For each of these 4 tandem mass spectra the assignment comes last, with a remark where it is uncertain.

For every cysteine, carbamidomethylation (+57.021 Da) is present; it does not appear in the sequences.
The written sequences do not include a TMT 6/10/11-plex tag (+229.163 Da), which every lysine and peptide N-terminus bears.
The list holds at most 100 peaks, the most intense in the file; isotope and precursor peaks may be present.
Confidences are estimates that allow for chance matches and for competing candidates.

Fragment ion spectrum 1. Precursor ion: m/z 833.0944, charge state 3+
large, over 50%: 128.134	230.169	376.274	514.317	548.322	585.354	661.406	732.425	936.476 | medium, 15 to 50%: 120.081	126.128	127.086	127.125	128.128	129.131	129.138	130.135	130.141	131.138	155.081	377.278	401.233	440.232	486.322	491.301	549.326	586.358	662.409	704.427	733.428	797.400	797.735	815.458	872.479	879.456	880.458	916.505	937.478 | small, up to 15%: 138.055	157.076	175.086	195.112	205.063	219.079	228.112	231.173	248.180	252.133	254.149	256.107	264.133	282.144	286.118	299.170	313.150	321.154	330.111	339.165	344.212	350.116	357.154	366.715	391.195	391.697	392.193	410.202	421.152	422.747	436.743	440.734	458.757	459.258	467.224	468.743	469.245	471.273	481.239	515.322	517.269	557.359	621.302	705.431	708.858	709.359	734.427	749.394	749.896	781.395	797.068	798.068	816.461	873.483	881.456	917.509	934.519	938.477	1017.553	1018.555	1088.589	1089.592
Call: NGIAFM(+15.99)GPPSQAM(+31.99)WALGDK
Posterior probability: 0.45
Lower-ranked matches: NGIAFM(+15.99)GPPSQAMW(+31.99)ALGDK [0.45]
Annotation under the best match: 376.274: y1 | 548.322: y3 | 585.354: b4 | 732.425: b5 | 661.406: y4 | 230.169: tag ion | 936.476: b7 | 514.317: b3 | 128.134: reporter | 130.135: reporter | 131.138: reporter | 128.128: reporter | 127.125: reporter | 126.128: reporter | 130.141: reporter | 129.131: reporter | 937.478: b7 iso1 | 129.138: reporter | 879.456: b6 | 120.081: imm. F | 872.479: b7-CH4SO | 733.428: b5 iso1 | 549.326: y3 iso1 | 662.409: y4 iso1 | 401.233: b2 | 486.322: a3 | 586.358: b4 iso1 | 815.458: b6-CH4SO | 155.081: int(GP) | 491.301: y2 | 704.427: a5 | 127.086: int(GP-CO) | 377.278: y1 iso1 | 880.458: b6 iso1 | 410.202: int(PPSQ) | 873.483: b7-CH4SO iso1 | 344.212: b1 | 515.322: b3 iso1 | 938.477: b7 iso2 | 421.152: int(AM(+31.99)W) | 282.144: int(PPS) | 816.461: b6-CH4SO iso1 | 264.133: int(PPS-H2O) | 205.063: int(M(+15.99)G) | 350.116: int(M(+31.99)W) | 481.239: int(PPSQA) | 557.359: a4 | 705.431: a5 iso1 | 231.173: tag ion iso1 | 195.112: int(PP) | 313.150: int(PSQ) | 734.427: b5 iso2 | 881.456: b6 iso2 | 781.395: y12++ | 339.165: int(GPPS) | 252.133: int(GPP)

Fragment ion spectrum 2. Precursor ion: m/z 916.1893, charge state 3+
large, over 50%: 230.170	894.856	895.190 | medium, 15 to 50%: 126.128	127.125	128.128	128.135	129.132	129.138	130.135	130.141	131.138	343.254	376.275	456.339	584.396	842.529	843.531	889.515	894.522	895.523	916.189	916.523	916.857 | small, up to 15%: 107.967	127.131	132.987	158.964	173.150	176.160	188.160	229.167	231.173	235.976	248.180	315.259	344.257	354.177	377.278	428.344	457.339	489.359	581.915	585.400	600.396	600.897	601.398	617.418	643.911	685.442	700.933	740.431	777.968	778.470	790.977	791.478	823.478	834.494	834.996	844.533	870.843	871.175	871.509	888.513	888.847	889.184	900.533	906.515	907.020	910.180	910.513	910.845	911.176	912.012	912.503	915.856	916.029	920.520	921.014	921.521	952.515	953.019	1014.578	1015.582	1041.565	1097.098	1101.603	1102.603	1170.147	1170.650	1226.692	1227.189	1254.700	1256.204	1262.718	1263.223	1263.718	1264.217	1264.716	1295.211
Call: LLQTTNNSPM(+15.99)NSKPQQIK at M+1
Posterior probability: 0.95
Lower-ranked matches: none in contention
Annotation: 894.856: parent-CH4SO+++ iso1 | 230.170: tag ion | 895.190: parent-CH4SO+++ iso2 | 128.135: reporter | 129.138: reporter | 131.138: reporter | 916.189: parent+++ iso1 | 126.128: reporter | 842.529: y5 | 127.125: reporter | 916.523: parent+++ iso2 | 130.135: reporter | 894.522: parent-CH4SO+++ | 129.132: reporter | 128.128: reporter | 343.254: b1 | 130.141: reporter | 376.275: y1 | 895.523: parent-CH4SO+++ iso3 | 456.339: b2 | 843.531: y5 iso1 | 584.396: b3 | 916.857: parent+++ iso3 | 315.259: a1 | 915.856: parent+++ | 489.359: y2 | 1014.578: b7 | 617.418: y3 | 231.173: tag ion iso1 | 685.442: b4 | 344.257: b1 iso1 | 900.533: b6 | 910.513: parent-NH3+++ iso1 | 911.176: parent-NH3+++ iso3 | 1101.603: b8 | 600.396: y6++ | 643.911: y7++ | 585.400: b3 iso1 | 910.180: parent-NH3+++ | 600.897: y6++ iso1 | 1102.603: b8 iso1 | 953.019: b13++ iso1 | 127.131: reporter | 700.933: y8++ | 1015.582: b7 iso1 | 844.533: y5 iso2 | 377.278: y1 iso1 | 428.344: a2 | 354.177: int(PQQ) | 910.845: parent-NH3+++ iso2 | 457.339: b2 iso1 | 952.515: b13++ | 601.398: y6++ iso2

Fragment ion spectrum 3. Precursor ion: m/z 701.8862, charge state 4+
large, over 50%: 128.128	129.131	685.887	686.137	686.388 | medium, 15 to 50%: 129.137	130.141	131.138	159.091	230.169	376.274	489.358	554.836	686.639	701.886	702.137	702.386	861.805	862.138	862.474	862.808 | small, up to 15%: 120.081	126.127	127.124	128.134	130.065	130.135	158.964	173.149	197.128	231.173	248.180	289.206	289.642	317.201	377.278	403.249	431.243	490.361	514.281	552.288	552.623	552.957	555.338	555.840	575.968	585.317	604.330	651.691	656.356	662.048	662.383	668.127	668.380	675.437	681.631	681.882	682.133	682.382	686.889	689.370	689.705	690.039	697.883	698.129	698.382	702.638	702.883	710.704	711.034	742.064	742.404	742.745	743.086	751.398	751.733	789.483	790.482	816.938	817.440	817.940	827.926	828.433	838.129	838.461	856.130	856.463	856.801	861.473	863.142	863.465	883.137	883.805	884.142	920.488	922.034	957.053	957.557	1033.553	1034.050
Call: SNM(+15.99)AATAAFNKDALLNWLK, carrying a sodium ion in place of a proton (+21.982 Da) at an undetermined site
Posterior probability: 0.90
Lower-ranked matches: none in contention
Annotation: 128.128: reporter | 686.137: parent-CH4SO++++ iso1 | 686.388: parent-CH4SO++++ iso2 | 129.131: reporter | 685.887: parent-CH4SO++++ | 131.138: reporter | 130.141: reporter | 129.137: reporter | 686.639: parent-CH4SO++++ iso3 | 230.169: tag ion | 376.274: y1 | 702.137: parent++++ iso1 | 489.358: y2 | 702.386: parent++++ iso2 | 701.886: parent++++ | 159.091: imm. W | 702.638: parent++++ iso3 | 403.249: a2 | 675.437: y3 | 130.135: reporter | 789.483: y4 | 490.361: y2 iso1 | 431.243: b2 | 120.081: imm. F | 377.278: y1 iso1 | 317.201: b1 | 828.433: b7-CH4SO | 127.124: reporter | 957.557: y12++ iso1 | 128.134: reporter | 662.383: y13+++ iso1 | 514.281: b3-CH4SO | 289.206: a1 | 656.356: b5-CH4SO | 585.317: b4-CH4SO | 231.173: tag ion iso1 | 662.048: y13+++ | 790.482: y4 iso1 | 957.053: y12++ | 126.127: reporter

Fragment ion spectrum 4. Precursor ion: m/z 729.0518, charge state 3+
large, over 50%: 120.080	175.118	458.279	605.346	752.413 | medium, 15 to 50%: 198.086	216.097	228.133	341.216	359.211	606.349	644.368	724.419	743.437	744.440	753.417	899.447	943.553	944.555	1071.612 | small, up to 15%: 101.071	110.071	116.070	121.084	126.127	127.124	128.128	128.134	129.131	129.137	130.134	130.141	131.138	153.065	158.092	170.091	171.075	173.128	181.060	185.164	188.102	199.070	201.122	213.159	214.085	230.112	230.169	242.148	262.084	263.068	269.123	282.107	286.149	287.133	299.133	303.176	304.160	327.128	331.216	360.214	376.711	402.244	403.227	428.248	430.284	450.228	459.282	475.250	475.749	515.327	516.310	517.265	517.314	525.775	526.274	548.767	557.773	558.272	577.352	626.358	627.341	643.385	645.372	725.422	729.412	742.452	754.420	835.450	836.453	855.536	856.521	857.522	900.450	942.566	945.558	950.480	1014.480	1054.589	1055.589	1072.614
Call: EVFFM(+15.99)NTQSIVQLVQ(+0.98)R
Posterior probability: 0.99
Lower-ranked matches: none in contention
Annotation: 605.346: b3 | 752.413: b4 | 120.080: imm. F | 458.279: b2 | 175.118: y1 | 753.417: b4 iso1 | 743.437: y6 | 943.553: y8 | 606.349: b3 iso1 | 359.211: b1 | 228.133: int(VQ) | 944.555: y8 iso1 | 198.086: int(NT-H2O) | 341.216: int(IVQ) | 216.097: int(NT) | 724.419: a4 | 644.368: y5 | 899.447: b5 | 744.440: y6 iso1 | 1071.612: y9 | 856.521: y7 | 577.352: a3 | 230.169: tag ion | 430.284: a2 | 101.071: imm. Q | 516.310: y4 | 304.160: y2 | 403.227: y3 | 835.450: b5-CH4SO | 459.282: b2 iso1 | 128.134: reporter | 900.450: b5 iso1 | 128.128: reporter | 201.122: int(SI) | 173.128: int(SI-CO) | 1072.614: y9 iso1 | 725.422: a4 iso1 | 331.216: a1 | 262.084: int(M(+15.99)N) | 130.141: reporter | 754.420: b4 iso2 | 126.127: reporter | 131.138: reporter | 129.131: reporter | 857.522: y7 iso1 | 130.134: reporter | 645.372: y5 iso1 | 127.124: reporter | 836.453: b5-CH4SO iso1 | 1054.589: y9-NH3 | 121.084: imm. F iso1 | 242.148: int(QL) | 230.112: int(TQ) | 129.137: reporter | 287.133: y2-NH3 | 185.164: int(IV-CO) | 286.149: y2-H2O | 627.341: y5-NH3 | 188.102: int(NT-CO) | 360.214: b1 iso1 | 158.092: y1-NH3 | 213.159: int(IV) | 945.558: y8 iso2 | 1055.589: y9-NH3 iso1 | 428.248: int(QSIV) | 517.314: y4 iso1

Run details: Taxonomy: Mus musculus. Digested with trypsin. Instrument used: Q Exactive Plus. Fragmentation used: HCD.